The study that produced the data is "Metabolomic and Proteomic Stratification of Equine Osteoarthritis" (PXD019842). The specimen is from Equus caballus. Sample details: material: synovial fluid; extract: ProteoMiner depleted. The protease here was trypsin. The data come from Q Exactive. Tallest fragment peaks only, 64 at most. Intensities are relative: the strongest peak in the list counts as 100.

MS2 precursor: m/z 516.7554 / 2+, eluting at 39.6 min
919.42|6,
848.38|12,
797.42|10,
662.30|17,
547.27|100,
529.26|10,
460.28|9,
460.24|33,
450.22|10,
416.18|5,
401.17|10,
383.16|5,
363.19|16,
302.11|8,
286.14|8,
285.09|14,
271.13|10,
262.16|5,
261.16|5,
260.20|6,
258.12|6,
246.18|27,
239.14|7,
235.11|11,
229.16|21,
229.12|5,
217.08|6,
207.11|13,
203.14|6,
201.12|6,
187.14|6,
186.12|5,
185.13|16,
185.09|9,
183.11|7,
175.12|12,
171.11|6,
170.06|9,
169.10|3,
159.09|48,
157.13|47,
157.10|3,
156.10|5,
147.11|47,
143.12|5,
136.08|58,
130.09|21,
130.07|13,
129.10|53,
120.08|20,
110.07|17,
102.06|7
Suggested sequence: LAWDPSSEK
Certainty: firm, 99%
Elemental formula: C46H69N11O16
Calculated mass: 1031.4924 Da
Precursor error: +3.7 ppm
Share of listed intensity explained: 55%
Bonds covered: 7 of 8
Order not fixed by the main ion series: S7-E8
Fragment assignments:
102.06  imm. E
129.10  y1-H2O
130.09  y1-NH3
147.11  y1
157.10  int PS-CO
157.13  a2
159.09  imm. W
185.09  int PS
185.13  b2
217.08  int SE
258.12  int AW
302.11  int WD
363.19  y3
401.17  int PSSE
416.18  y7-NH3²⁺
450.22  y4
529.26  y5-H2O
547.27  y5
662.30  y6
848.38  y7
919.42  y8